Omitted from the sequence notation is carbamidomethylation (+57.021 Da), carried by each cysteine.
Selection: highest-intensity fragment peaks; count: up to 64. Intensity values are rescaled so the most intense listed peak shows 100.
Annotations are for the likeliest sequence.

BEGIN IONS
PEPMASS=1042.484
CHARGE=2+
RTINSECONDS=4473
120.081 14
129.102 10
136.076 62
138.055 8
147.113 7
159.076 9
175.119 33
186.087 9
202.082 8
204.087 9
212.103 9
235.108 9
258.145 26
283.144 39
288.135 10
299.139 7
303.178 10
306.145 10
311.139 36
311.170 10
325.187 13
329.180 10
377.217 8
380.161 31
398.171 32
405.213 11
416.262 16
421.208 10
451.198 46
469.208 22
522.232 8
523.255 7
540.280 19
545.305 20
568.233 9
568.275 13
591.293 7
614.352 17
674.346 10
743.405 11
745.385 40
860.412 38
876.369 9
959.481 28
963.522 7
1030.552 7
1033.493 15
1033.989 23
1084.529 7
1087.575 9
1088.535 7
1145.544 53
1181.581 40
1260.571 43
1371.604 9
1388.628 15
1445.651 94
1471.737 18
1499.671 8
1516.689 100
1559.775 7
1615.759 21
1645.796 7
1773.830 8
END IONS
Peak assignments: 175.119: y(1) +R | 303.178: y(2) +Q | 416.262: y(3) +L | 545.305: y(4) +E | 674.346: y(5) +E | 745.385: y(6) +A | 860.412: y(7) +D | 959.481: y(8) +V | 1145.544: y(10) +GE | 1260.571: y(11) +D | 1388.628: y(12) +Q | 1445.651: y(13) +G | 1516.689: y(14) +A | 1615.759: y(15) +V | 1773.830: y(17) +SA | 311.139: b(2) +YF | 398.171: b(3) +S | 469.208: b(4) +A | 568.275: b(5) +V | 1371.604: y(12)-NH3 | 1499.671: y(14)-NH3 | 380.161: b(3)-H2O | 451.198: b(4)-H2O | 283.144: a(2) | 540.280: a(5) | 159.076: SA internal | 186.087: GQ internal | 235.108: FS internal | 258.145: SAV internal | 288.135: FSA-H2O internal | 306.145: FSA internal | 329.180: SAVA internal | 405.213: FSAV internal | 120.081: immonium F | 136.076: immonium Y
First choice: YFSAVAGQDGEVDAEELQR (firm)
Elemental formula: C89H134N24O34
Calculated monoisotopic mass: 2082.9494 Da
From protein: Grancalcin (GCA, P28676)
Position in protein: 57-75
Precursor neutral mass: 2082.953 Da
Order taken from the database: Y1-F2, G10-E11

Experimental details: Species sampled: Homo sapiens. Fragmentation method: HCD.